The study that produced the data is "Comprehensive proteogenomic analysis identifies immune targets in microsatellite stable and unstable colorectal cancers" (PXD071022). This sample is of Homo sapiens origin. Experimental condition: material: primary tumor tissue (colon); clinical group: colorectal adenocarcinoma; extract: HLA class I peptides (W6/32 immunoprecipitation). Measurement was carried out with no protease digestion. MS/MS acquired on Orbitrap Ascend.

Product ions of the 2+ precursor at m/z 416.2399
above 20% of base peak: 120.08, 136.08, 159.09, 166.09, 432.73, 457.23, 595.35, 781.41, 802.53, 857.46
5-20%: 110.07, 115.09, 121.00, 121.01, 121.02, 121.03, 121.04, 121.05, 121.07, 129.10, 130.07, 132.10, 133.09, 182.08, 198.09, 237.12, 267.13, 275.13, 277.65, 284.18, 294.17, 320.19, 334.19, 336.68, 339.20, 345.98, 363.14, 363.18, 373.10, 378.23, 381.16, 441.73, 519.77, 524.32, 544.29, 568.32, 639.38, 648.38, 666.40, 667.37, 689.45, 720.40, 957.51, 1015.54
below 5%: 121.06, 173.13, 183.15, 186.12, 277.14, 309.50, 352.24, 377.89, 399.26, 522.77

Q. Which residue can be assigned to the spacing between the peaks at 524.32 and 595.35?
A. Peak-to-peak difference 71.03; matches alanine (A), residue mass 71.04.

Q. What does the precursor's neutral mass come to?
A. Taking the proton mass 1.00728 off the m/z and then multiplying by 2 gives 830.465 Da.

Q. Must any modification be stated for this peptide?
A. No, there is none to report.

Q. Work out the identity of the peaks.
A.
imm(F): 120.08
y1: 166.09
b7: 595.35
b6: 524.32
b8: 666.40
y2: 237.12
internal GPLA: 339.20
b8-H2O: 648.38
b2: 186.12

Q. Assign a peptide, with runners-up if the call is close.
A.
1) GKGPLAAAF (high)

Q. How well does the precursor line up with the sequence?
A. The m/z should be 416.2398 in theory, so the error is +0.3 ppm.

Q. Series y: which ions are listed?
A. y1 and y2.

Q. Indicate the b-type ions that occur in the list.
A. b2, b6, b7 and b8.

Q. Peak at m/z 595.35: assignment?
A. m/z 595.35 is identified as b7, representing the first 7 residues (GKGPLAA), charge 1+.